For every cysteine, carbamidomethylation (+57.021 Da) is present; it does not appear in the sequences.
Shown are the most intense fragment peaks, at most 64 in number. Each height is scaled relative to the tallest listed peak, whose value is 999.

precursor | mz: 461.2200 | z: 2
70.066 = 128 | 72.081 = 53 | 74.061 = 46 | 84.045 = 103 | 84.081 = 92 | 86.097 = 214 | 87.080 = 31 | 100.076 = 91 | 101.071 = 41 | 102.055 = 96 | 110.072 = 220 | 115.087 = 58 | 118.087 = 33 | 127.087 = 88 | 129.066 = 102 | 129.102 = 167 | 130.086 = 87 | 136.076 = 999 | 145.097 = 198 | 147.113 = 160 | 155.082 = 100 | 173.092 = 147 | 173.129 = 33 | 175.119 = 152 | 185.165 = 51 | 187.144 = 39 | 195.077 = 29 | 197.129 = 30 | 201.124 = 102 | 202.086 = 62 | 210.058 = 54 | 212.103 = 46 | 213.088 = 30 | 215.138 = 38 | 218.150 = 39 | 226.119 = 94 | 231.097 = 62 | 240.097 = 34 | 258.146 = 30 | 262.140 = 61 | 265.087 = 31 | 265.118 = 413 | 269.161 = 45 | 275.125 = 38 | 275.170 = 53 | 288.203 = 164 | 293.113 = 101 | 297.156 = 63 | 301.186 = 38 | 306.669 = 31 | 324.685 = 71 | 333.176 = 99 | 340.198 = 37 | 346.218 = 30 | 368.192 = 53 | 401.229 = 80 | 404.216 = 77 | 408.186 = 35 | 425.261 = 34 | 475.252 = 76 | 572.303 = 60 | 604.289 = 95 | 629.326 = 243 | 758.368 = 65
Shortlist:
- YEGPAAADK | confident, 99%
PTMs: none
Precursor mass error: +1.6 ppm
Bonds covered: 8 of 8
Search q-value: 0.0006
From protein: Vitelline membrane outer layer protein 1 (CELE_Y57G11A.2, G5EBG1)
Protein's organism: Caenorhabditis elegans
Order not shown by the fragments: none
What each peak is:
70.066 = 128 = immonium P | 72.081 = 53 = none | 74.061 = 46 = none | 84.045 = 103 = immonium E-H2O | 84.081 = 92 = immonium K-NH3 | 86.097 = 214 = none | 87.080 = 31 = none | 100.076 = 91 = none | 101.071 = 41 = none | 102.055 = 96 = immonium E | 110.072 = 220 = none | 115.087 = 58 = none | 118.087 = 33 = none | 127.087 = 88 = internal GP-CO | 129.066 = 102 = none | 129.102 = 167 = y1-H2O | 130.086 = 87 = y1-NH3 | 136.076 = 999 = immonium Y | 145.097 = 198 = none | 147.113 = 160 = y1 | 155.082 = 100 = internal GP | 173.092 = 147 = none | 173.129 = 33 = none | 175.119 = 152 = none | 185.165 = 51 = none | 187.144 = 39 = none | 195.077 = 29 = none | 197.129 = 30 = none | 201.124 = 102 = none | 202.086 = 62 = none | 210.058 = 54 = none | 212.103 = 46 = none | 213.088 = 30 = none | 215.138 = 38 = none | 218.150 = 39 = none | 226.119 = 94 = internal GPA | 231.097 = 62 = none | 240.097 = 34 = none | 258.146 = 30 = none | 262.140 = 61 = y2 | 265.087 = 31 = none | 265.118 = 413 = a2 | 269.161 = 45 = none | 275.125 = 38 = none | 275.170 = 53 = none | 288.203 = 164 = none | 293.113 = 101 = b2 | 297.156 = 63 = internal GPAA | 301.186 = 38 = none | 306.669 = 31 = none | 324.685 = 71 = none | 333.176 = 99 = y3 | 340.198 = 37 = none | 346.218 = 30 = none | 368.192 = 53 = none | 401.229 = 80 = none | 404.216 = 77 = y4 | 408.186 = 35 = none | 425.261 = 34 = none | 475.252 = 76 = y5 | 572.303 = 60 = y6 | 604.289 = 95 = none | 629.326 = 243 = y7 | 758.368 = 65 = y8

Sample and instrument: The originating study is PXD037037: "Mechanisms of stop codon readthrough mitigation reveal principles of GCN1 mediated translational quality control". The study covers Caenorhabditis elegans and Homo sapiens. Proteins were subjected to digestion with trypsin. Instrument and fragmentation method: Q Exactive HF, HCD.